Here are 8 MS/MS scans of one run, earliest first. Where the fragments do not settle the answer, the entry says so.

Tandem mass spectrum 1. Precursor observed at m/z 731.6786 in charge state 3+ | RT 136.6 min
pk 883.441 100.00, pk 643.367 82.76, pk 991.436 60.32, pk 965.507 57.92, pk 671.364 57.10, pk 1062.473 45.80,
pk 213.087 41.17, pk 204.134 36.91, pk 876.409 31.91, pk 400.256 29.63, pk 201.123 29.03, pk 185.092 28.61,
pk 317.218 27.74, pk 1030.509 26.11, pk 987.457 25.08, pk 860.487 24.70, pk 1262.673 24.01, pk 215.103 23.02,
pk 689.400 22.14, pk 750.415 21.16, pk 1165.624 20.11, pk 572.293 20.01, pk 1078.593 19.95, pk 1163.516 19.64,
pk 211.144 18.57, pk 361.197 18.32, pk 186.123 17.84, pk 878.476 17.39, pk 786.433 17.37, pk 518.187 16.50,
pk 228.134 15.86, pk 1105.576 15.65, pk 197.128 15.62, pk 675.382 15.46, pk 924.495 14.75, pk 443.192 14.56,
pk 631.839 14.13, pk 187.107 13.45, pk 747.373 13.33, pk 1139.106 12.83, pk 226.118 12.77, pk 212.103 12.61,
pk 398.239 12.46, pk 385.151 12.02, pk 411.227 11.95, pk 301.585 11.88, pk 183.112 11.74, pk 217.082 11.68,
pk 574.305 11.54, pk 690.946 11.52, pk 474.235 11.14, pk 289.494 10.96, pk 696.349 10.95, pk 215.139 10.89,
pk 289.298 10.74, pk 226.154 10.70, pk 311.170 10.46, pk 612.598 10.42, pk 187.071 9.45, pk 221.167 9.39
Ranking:
  FGRPNVPDFTADED(-18.01)GFEIGK	50%
  FGRPNVPDFTADEDGFE(-18.01)IGK	30%
The fragments leave the site open.
Measured neutral mass: 2192.014 Da
Labelled peaks, taking the likeliest candidate:
pk 883.441 100.00 <b8>, pk 643.367 82.76 <a6>, pk 991.436 60.32 <y9>, pk 965.507 57.92 <?>, pk 671.364 57.10 <b6>, pk 1062.473 45.80 <y10>,
pk 213.087 41.17 <?>, pk 204.134 36.91 <y2>, pk 876.409 31.91 <y8>, pk 400.256 29.63 <?>, pk 201.123 29.03 <?>, pk 185.092 28.61 <?>,
pk 317.218 27.74 <y3>, pk 1030.509 26.11 <b9>, pk 987.457 25.08 <?>, pk 860.487 24.70 <?>, pk 1262.673 24.01 <?>, pk 215.103 23.02 <?>,
pk 689.400 22.14 <?>, pk 750.415 21.16 <?>, pk 1165.624 20.11 <?>, pk 572.293 20.01 <b5>, pk 1078.593 19.95 <?>, pk 1163.516 19.64 <y11>,
pk 211.144 18.57 <?>, pk 361.197 18.32 <b3>, pk 186.123 17.84 <y2-H2O>, pk 878.476 17.39 <?>, pk 786.433 17.37 <?>, pk 518.187 16.50 <?>,
pk 228.134 15.86 <?>, pk 1105.576 15.65 <?>, pk 197.128 15.62 <?>, pk 675.382 15.46 <?>, pk 924.495 14.75 <?>, pk 443.192 14.56 <?>,
pk 631.839 14.13 <?>, pk 187.107 13.45 <y2-NH3>, pk 747.373 13.33 <y7>, pk 1139.106 12.83 <?>, pk 226.118 12.77 <?>, pk 212.103 12.61 <?>,
pk 398.239 12.46 <?>, pk 385.151 12.02 <?>, pk 411.227 11.95 <?>, pk 301.585 11.88 <?>, pk 183.112 11.74 <?>, pk 217.082 11.68 <?>,
pk 574.305 11.54 <?>, pk 690.946 11.52 <?>, pk 474.235 11.14 <?>, pk 289.494 10.96 <?>, pk 696.349 10.95 <?>, pk 215.139 10.89 <?>,
pk 289.298 10.74 <?>, pk 226.154 10.70 <?>, pk 311.170 10.46 <internal-PNV>, pk 612.598 10.42 <?>, pk 187.071 9.45 <?>, pk 221.167 9.39 <?>

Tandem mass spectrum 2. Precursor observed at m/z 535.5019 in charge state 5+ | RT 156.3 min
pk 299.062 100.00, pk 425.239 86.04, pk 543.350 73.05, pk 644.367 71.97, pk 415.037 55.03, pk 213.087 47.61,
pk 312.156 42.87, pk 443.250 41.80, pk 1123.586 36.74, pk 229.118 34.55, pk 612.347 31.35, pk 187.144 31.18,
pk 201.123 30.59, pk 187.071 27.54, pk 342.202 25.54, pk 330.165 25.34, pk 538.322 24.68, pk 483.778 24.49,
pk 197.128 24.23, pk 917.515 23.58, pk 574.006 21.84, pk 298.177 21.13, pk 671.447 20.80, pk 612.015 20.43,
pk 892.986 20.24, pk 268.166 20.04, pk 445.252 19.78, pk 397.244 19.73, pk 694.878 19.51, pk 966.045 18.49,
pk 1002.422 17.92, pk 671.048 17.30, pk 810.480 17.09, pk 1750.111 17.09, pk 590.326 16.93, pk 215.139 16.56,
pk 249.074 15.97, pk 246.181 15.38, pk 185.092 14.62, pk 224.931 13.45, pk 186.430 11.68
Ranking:
  IDLTIADPDVLNREWLHKPVTVK as its M+1 isotope	90%
Bonds covered: 8 of 22 | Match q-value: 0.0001 | Source protein: Uncharacterized protein (CT0681, Q8KEK7) | Residues: 283-305 | Organism: Chlorobaculum tepidum | Measured neutral mass: 2672.473 Da (M+1 peak) | Order not fixed by the main ion series: I1-D2, I5-D7, D9-H17, P19-T21, V22-K23
Labelled peaks:
pk 299.062 100.00 <?>, pk 425.239 86.04 <b4-H2O>, pk 543.350 73.05 <y5>, pk 644.367 71.97 <y16(3+)>, pk 415.037 55.03 <?>, pk 213.087 47.61 <internal-DP>,
pk 312.156 42.87 <internal-PDV>, pk 443.250 41.80 <b4>, pk 1123.586 36.74 <?>, pk 229.118 34.55 <b2>, pk 612.347 31.35 <y15(3+) M+1>, pk 187.144 31.18 <?>,
pk 201.123 30.59 <a2>, pk 187.071 27.54 <internal-AD>, pk 342.202 25.54 <b3>, pk 330.165 25.34 <internal-DLT>, pk 538.322 24.68 <b5-H2O>, pk 483.778 24.49 <?>,
pk 197.128 24.23 <internal-PV>, pk 917.515 23.58 <y15(2+)>, pk 574.006 21.84 <?>, pk 298.177 21.13 <internal-PVT>, pk 671.447 20.80 <y6>, pk 612.015 20.43 <y15(3+)>,
pk 892.986 20.24 <?>, pk 268.166 20.04 <?>, pk 445.252 19.78 <?>, pk 397.244 19.73 <internal-PVTV>, pk 694.878 19.51 <?>, pk 966.045 18.49 <y16(2+)>,
pk 1002.422 17.92 <?>, pk 671.048 17.30 <?>, pk 810.480 17.09 <?>, pk 1750.111 17.09 <?>, pk 590.326 16.93 <?>, pk 215.139 16.56 <y4-NH3(2+)>,
pk 249.074 15.97 <?>, pk 246.181 15.38 <y2>, pk 185.092 14.62 <internal-DP-CO>, pk 224.931 13.45 <?>, pk 186.430 11.68 <?>

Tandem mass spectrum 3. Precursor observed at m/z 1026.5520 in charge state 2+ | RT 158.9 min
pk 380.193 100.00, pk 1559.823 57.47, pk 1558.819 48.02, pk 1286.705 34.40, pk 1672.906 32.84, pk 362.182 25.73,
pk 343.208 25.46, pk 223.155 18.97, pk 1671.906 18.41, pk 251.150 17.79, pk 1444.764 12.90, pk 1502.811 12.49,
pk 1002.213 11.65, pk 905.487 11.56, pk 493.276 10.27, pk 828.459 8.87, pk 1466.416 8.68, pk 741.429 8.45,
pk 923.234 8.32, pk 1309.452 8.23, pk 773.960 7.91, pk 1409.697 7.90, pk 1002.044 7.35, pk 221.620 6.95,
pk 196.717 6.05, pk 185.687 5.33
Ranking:
  ELHIGGGTPTFLSPENLIR as its M+1 isotope	90%
Bonds covered: 6 of 18 | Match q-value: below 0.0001 | Source protein: Coproporphyrinogen-III oxidase (hemN, Q8KFF5) | Residues: 111-129 | Organism: Chlorobaculum tepidum | Measured neutral mass: 2051.089 Da (M+1 peak) | Order not fixed by the main ion series: E1-H3, G7-T8, P9-L12, P14-R19
Labelled peaks:
pk 380.193 100.00 <b3>, pk 1559.823 57.47 <y15 M+1>, pk 1558.819 48.02 <y15>, pk 1286.705 34.40 <y11>, pk 1672.906 32.84 <y16 M+1>, pk 362.182 25.73 <b3-H2O>,
pk 343.208 25.46 <?>, pk 223.155 18.97 <internal-LH-CO>, pk 1671.906 18.41 <y16>, pk 251.150 17.79 <internal-LH>, pk 1444.764 12.90 <y13>, pk 1502.811 12.49 <?>,
pk 1002.213 11.65 <?>, pk 905.487 11.56 <?>, pk 493.276 10.27 <b4>, pk 828.459 8.87 <y7>, pk 1466.416 8.68 <?>, pk 741.429 8.45 <y6>,
pk 923.234 8.32 <?>, pk 1309.452 8.23 <?>, pk 773.960 7.91 <?>, pk 1409.697 7.90 <?>, pk 1002.044 7.35 <?>, pk 221.620 6.95 <?>,
pk 196.717 6.05 <?>, pk 185.687 5.33 <?>

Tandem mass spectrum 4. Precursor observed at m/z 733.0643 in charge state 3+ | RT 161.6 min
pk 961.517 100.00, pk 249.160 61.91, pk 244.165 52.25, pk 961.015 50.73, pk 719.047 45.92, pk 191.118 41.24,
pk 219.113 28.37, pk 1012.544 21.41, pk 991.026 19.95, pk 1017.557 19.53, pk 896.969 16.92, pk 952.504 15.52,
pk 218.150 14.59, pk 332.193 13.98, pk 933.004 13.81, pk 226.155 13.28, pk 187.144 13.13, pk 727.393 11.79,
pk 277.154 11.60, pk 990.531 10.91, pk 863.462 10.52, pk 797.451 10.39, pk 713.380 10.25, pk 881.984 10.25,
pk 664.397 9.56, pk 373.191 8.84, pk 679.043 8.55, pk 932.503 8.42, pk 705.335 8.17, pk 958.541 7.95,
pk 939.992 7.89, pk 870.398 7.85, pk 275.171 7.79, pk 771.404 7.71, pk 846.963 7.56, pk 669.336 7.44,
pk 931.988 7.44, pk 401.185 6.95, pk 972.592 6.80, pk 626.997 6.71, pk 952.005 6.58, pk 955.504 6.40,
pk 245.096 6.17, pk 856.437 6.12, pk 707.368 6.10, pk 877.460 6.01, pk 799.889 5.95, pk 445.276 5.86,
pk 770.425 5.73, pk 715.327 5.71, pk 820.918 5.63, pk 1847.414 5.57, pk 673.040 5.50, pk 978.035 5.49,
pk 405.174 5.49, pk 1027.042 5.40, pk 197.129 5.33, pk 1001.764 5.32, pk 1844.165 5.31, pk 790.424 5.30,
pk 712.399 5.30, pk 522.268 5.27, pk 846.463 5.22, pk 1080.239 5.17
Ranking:
  YLGTALNDAQRPFVAILGGAK with a sodium ion in place of a proton (+21.982 Da); the site is not settled	90%
Source protein: Phosphoglycerate kinase (pgk, Q8KAE1) | Residues: 179-199 | Organism: Chlorobaculum tepidum | Measured neutral mass: 2196.171 Da
Labelled peaks:
pk 961.517 100.00 <y19(2+) M+1>, pk 249.160 61.91 <a2>, pk 244.165 52.25 <?>, pk 961.015 50.73 <y19(2+)>, pk 719.047 45.92 <?>, pk 191.118 41.24 <?>,
pk 219.113 28.37 <?>, pk 1012.544 21.41 <?>, pk 991.026 19.95 <b19(2+) M+1>, pk 1017.557 19.53 <y20(2+)>, pk 896.969 16.92 <?>, pk 952.504 15.52 <y19-NH3(2+)>,
pk 218.150 14.59 <y2>, pk 332.193 13.98 <y4>, pk 933.004 13.81 <y18(2+) M+1>, pk 226.155 13.28 <?>, pk 187.144 13.13 <?>, pk 727.393 11.79 <p-NH3(3+)>,
pk 277.154 11.60 <b2>, pk 990.531 10.91 <b19(2+)>, pk 863.462 10.52 <?>, pk 797.451 10.39 <?>, pk 713.380 10.25 <?>, pk 881.984 10.25 <y17(2+)>,
pk 664.397 9.56 <y13(2+)>, pk 373.191 8.84 <?>, pk 679.043 8.55 <?>, pk 932.503 8.42 <y18(2+)>, pk 705.335 8.17 <?>, pk 958.541 7.95 <?>,
pk 939.992 7.89 <?>, pk 870.398 7.85 <b8>, pk 275.171 7.79 <y3>, pk 771.404 7.71 <?>, pk 846.963 7.56 <y16(2+) M+1>, pk 669.336 7.44 <?>,
pk 931.988 7.44 <?>, pk 401.185 6.95 <?>, pk 972.592 6.80 <y10>, pk 626.997 6.71 <?>, pk 952.005 6.58 <y19-H2O(2+)>, pk 955.504 6.40 <?>,
pk 245.096 6.17 <?>, pk 856.437 6.12 <?>, pk 707.368 6.10 <?>, pk 877.460 6.01 <?>, pk 799.889 5.95 <?>, pk 445.276 5.86 <y5>,
pk 770.425 5.73 <?>, pk 715.327 5.71 <?>, pk 820.918 5.63 <?>, pk 1847.414 5.57 <?>, pk 673.040 5.50 <?>, pk 978.035 5.49 <?>,
pk 405.174 5.49 <?>, pk 1027.042 5.40 <?>, pk 197.129 5.33 <?>, pk 1001.764 5.32 <?>, pk 1844.165 5.31 <?>, pk 790.424 5.30 <?>,
pk 712.399 5.30 <?>, pk 522.268 5.27 <?>, pk 846.463 5.22 <y16(2+)>, pk 1080.239 5.17 <?>

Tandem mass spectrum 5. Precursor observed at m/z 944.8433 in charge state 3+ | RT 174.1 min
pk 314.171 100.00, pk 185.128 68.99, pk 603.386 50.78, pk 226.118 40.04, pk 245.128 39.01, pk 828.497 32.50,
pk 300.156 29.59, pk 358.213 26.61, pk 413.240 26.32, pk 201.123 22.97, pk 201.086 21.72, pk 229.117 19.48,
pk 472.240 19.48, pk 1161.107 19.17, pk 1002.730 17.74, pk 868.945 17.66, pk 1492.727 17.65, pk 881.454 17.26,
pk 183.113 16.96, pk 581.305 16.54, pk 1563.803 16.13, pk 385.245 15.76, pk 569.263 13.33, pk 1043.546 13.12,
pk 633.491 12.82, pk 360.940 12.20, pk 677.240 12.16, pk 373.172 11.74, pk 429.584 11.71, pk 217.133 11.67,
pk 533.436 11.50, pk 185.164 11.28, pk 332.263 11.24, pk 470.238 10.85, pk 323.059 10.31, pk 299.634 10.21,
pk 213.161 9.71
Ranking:
  LAEVVSGIDVIFGGHTHDGVPQPFIVK as its M+1 isotope	60%
Measured neutral mass: 2831.508 Da (M+1 peak)
Labelled peaks:
pk 314.171 100.00 <b3>, pk 185.128 68.99 <b2>, pk 603.386 50.78 <y5>, pk 226.118 40.04 <?>, pk 245.128 39.01 <?>, pk 828.497 32.50 <y7>,
pk 300.156 29.59 <internal-AEV>, pk 358.213 26.61 <internal-PFI>, pk 413.240 26.32 <b4>, pk 201.123 22.97 <?>, pk 201.086 21.72 <?>, pk 229.117 19.48 <?>,
pk 472.240 19.48 <?>, pk 1161.107 19.17 <?>, pk 1002.730 17.74 <?>, pk 868.945 17.66 <?>, pk 1492.727 17.65 <?>, pk 881.454 17.26 <?>,
pk 183.113 16.96 <?>, pk 581.305 16.54 <?>, pk 1563.803 16.13 <?>, pk 385.245 15.76 <a4>, pk 569.263 13.33 <?>, pk 1043.546 13.12 <?>,
pk 633.491 12.82 <?>, pk 360.940 12.20 <?>, pk 677.240 12.16 <?>, pk 373.172 11.74 <internal-SGID>, pk 429.584 11.71 <?>, pk 217.133 11.67 <?>,
pk 533.436 11.50 <?>, pk 185.164 11.28 <?>, pk 332.263 11.24 <?>, pk 470.238 10.85 <internal-PQPF>, pk 323.059 10.31 <?>, pk 299.634 10.21 <?>,
pk 213.161 9.71 <?>

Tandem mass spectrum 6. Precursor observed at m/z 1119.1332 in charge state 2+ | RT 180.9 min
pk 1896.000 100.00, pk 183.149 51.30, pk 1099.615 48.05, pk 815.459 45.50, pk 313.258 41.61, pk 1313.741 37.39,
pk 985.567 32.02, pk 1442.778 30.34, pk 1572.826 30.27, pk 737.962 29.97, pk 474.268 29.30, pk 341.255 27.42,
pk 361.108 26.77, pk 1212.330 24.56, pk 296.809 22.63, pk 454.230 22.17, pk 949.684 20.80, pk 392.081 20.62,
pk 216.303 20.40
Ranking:
  KIVPLNEETINGLLVELADR as its M+1 isotope	90%
Bonds covered: 7 of 19 | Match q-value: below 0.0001 | Source protein: Gamma-glutamyl phosphate reductase (proA, Q8KCE9) | Residues: 20-39 | Organism: Chlorobaculum tepidum | Measured neutral mass: 2236.252 Da (M+1 peak) | Order not fixed by the main ion series: K1-V3, P4-E7, T9-I10, G12-L13, L14-E16, L17-R20
Labelled peaks:
pk 1896.000 100.00 <y17>, pk 183.149 51.30 <?>, pk 1099.615 48.05 <y10>, pk 815.459 45.50 <y7>, pk 313.258 41.61 <a3>, pk 1313.741 37.39 <y12>,
pk 985.567 32.02 <y9>, pk 1442.778 30.34 <y13>, pk 1572.826 30.27 <?>, pk 737.962 29.97 <?>, pk 474.268 29.30 <y4>, pk 341.255 27.42 <b3>,
pk 361.108 26.77 <?>, pk 1212.330 24.56 <?>, pk 296.809 22.63 <?>, pk 454.230 22.17 <internal-PLNE>, pk 949.684 20.80 <?>, pk 392.081 20.62 <?>,
pk 216.303 20.40 <?>

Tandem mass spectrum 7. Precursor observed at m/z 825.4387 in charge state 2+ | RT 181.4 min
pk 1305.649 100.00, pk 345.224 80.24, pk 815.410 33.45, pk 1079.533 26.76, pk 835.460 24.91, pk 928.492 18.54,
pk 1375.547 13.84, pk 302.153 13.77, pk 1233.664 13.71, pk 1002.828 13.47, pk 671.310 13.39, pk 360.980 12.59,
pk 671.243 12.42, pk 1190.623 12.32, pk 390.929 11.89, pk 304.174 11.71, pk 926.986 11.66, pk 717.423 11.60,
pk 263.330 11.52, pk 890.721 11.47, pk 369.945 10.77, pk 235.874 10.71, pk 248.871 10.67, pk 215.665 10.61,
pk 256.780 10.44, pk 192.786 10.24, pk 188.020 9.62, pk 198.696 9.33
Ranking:
  MGIIREDLVYDLGR	90%
Bonds covered: 6 of 13 | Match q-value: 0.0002 | Source protein: Adenylylsulfate reductase, alpha subunit (apsA, Q8KE27) | Residues: 92-105 | Organism: Chlorobaculum tepidum | Measured neutral mass: 1648.863 Da | Order not fixed by the main ion series: M1-I3, I4-R5, E6-D7, V9-Y10, L12-R14
Labelled peaks:
pk 1305.649 100.00 <b11>, pk 345.224 80.24 <y3>, pk 815.410 33.45 <b7>, pk 1079.533 26.76 <y9>, pk 835.460 24.91 <y7>, pk 928.492 18.54 <b8>,
pk 1375.547 13.84 <?>, pk 302.153 13.77 <b3>, pk 1233.664 13.71 <?>, pk 1002.828 13.47 <?>, pk 671.310 13.39 <?>, pk 360.980 12.59 <?>,
pk 671.243 12.42 <?>, pk 1190.623 12.32 <b10>, pk 390.929 11.89 <?>, pk 304.174 11.71 <?>, pk 926.986 11.66 <?>, pk 717.423 11.60 <?>,
pk 263.330 11.52 <?>, pk 890.721 11.47 <?>, pk 369.945 10.77 <?>, pk 235.874 10.71 <?>, pk 248.871 10.67 <?>, pk 215.665 10.61 <?>,
pk 256.780 10.44 <?>, pk 192.786 10.24 <?>, pk 188.020 9.62 <?>, pk 198.696 9.33 <?>

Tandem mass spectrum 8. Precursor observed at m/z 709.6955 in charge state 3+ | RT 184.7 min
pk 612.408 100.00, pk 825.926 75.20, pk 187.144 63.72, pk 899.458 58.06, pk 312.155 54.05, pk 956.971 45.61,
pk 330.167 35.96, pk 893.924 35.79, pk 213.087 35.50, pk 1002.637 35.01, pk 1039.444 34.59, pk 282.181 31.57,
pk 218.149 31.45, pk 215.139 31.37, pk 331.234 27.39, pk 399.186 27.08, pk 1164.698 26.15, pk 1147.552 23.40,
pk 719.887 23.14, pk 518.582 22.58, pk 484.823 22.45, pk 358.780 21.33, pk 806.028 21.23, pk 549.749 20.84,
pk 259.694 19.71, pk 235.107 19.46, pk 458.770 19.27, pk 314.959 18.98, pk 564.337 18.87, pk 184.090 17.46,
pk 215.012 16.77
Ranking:
  LTDFPDVSLFNLDPALLAK, carrying a calcium ion in place of two protons (+37.947 Da) at an undetermined site	40%
Measured neutral mass: 2126.065 Da
Labelled peaks:
pk 612.408 100.00 <y6>, pk 825.926 75.20 <y15(2+)>, pk 187.144 63.72 <a2>, pk 899.458 58.06 <y16(2+)>, pk 312.155 54.05 <b3-H2O>, pk 956.971 45.61 <y17(2+)>,
pk 330.167 35.96 <b3>, pk 893.924 35.79 <?>, pk 213.087 35.50 <internal-PD>, pk 1002.637 35.01 <?>, pk 1039.444 34.59 <?>, pk 282.181 31.57 <internal-PAL>,
pk 218.149 31.45 <y2>, pk 215.139 31.37 <b2>, pk 331.234 27.39 <y3>, pk 399.186 27.08 <internal-PDVS>, pk 1164.698 26.15 <?>, pk 1147.552 23.40 <?>,
pk 719.887 23.14 <y13(2+)>, pk 518.582 22.58 <?>, pk 484.823 22.45 <?>, pk 358.780 21.33 <?>, pk 806.028 21.23 <?>, pk 549.749 20.84 <?>,
pk 259.694 19.71 <?>, pk 235.107 19.46 <?>, pk 458.770 19.27 <?>, pk 314.959 18.98 <?>, pk 564.337 18.87 <?>, pk 184.090 17.46 <?>,
pk 215.012 16.77 <?>

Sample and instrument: The sample material stems from Chlorobaculum tepidum TLS. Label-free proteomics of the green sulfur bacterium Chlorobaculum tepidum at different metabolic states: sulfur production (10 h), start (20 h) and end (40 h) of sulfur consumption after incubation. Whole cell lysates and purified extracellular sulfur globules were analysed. The sample: material: whole cell lysate; time: 40 hours post incubation. Digestion of the proteins employed trypsin. For these spectra the fragmentation method was HCD.